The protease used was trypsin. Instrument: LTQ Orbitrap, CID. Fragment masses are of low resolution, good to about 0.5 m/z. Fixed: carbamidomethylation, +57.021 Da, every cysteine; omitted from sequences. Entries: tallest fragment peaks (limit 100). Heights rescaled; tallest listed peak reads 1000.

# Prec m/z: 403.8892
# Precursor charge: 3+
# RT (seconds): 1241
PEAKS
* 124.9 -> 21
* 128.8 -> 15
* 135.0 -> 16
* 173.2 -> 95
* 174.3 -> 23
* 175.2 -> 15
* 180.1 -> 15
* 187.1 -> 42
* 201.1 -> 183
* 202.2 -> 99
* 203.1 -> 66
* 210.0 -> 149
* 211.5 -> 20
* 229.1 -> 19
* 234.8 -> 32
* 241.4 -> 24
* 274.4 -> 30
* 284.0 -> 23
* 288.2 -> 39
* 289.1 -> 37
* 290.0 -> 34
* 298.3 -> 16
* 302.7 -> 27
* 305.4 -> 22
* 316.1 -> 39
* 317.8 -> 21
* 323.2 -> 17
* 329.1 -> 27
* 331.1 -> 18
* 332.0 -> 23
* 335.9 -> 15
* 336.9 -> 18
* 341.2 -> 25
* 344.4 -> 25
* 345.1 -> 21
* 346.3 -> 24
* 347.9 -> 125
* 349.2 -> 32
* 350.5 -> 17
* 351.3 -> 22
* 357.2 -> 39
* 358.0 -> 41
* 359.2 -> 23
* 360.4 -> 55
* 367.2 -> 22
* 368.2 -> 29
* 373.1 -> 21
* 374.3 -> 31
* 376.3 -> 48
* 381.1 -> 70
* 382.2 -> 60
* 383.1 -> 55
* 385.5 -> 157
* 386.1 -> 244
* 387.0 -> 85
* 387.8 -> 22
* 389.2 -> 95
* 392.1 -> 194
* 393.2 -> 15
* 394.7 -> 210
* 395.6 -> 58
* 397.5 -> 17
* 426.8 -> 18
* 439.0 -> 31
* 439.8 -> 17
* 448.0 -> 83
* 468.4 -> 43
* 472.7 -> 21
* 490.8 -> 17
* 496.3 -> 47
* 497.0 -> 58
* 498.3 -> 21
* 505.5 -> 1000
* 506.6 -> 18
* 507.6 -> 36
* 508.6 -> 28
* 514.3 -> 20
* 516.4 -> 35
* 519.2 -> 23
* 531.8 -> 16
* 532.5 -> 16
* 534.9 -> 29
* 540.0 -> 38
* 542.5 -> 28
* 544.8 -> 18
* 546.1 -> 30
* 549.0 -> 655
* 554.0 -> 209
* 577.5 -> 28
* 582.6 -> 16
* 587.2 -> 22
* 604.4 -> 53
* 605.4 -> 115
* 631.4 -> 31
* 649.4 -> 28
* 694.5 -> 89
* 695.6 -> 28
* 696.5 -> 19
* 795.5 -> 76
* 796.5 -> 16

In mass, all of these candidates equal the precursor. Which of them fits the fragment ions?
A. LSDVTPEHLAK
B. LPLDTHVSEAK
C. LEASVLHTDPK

A = LSDVTPEHLAK. b and y ions that find a matching peak: 15 for A, 10 for B and 4 for C.

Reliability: 0.99
Matched peaks:
m/z 468.4: y4
m/z 694.5: y6
m/z 347.9: y6²⁺
m/z 795.5: y7
m/z 448.0: y8²⁺
m/z 505.5: y9²⁺
m/z 549.0: y10²⁺
m/z 201.1: b2
m/z 316.1: b3
m/z 516.4: b5
m/z 389.2: y7-H2O²⁺
m/z 173.2: a2
m/z 695.6: y6 13C
m/z 796.5: y7 13C